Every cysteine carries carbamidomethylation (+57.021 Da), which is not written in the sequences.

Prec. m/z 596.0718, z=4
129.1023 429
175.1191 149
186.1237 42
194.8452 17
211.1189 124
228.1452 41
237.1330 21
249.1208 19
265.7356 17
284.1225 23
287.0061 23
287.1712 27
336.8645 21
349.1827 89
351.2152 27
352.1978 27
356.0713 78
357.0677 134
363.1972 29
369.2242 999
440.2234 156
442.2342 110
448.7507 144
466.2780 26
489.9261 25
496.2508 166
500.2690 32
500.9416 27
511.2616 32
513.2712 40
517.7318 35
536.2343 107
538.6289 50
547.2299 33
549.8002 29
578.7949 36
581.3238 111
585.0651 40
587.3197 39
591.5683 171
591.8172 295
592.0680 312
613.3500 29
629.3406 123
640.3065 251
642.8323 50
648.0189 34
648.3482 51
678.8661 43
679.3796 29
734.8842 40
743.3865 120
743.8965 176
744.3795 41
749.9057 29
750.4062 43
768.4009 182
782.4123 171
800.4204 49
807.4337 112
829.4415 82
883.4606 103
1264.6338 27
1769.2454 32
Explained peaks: y1 (175.1191); internal GK (186.1237); b2-NH3 (211.1189); b2 (228.1452); internal TF (249.1208); internal PDA (284.1225); internal TGK (287.1712); y3 (349.1827); y6++ (363.1972); b4 (440.2234); y8++ (442.2342); b8++ (448.7507); y4 (496.2508); b13+++ (500.2690); b5 (511.2616); b9++ (513.2712); y14+++ (538.6289); b10++ (578.7949); y15+++ (581.3238); parent-H2O++++ (591.5683); parent-NH3++++ (591.8172); parent-NH3++++ isotope (592.0680); y11++ (613.3500); b17+++ (629.3406); b6 (640.3065); b11++ (642.8323); y17+++ (648.0189); y17+++ isotope (648.3482); y12++ (678.8661); y13-NH3++ (734.8842); y13++ (743.3865); b13++ (749.9057); b13++ isotope (750.4062); b7 (768.4009); y7 (782.4123); b14++ (800.4204); y14++ (807.4337); y8 (883.4606)
Candidates, best first:
#1 ARPDAEKKEMKTITGKTFSSR: 99%
Monoisotopic mass: 2380.2533 Da
Error: +2.0 ppm
Measured neutral mass: 2380.258 Da
Order taken from the database: A1-R2, P3-D4, T12-I13, K16-T17

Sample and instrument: Sample: Homo sapiens. Digestion protease: trypsin. Tandem mass spectra were obtained by HCD.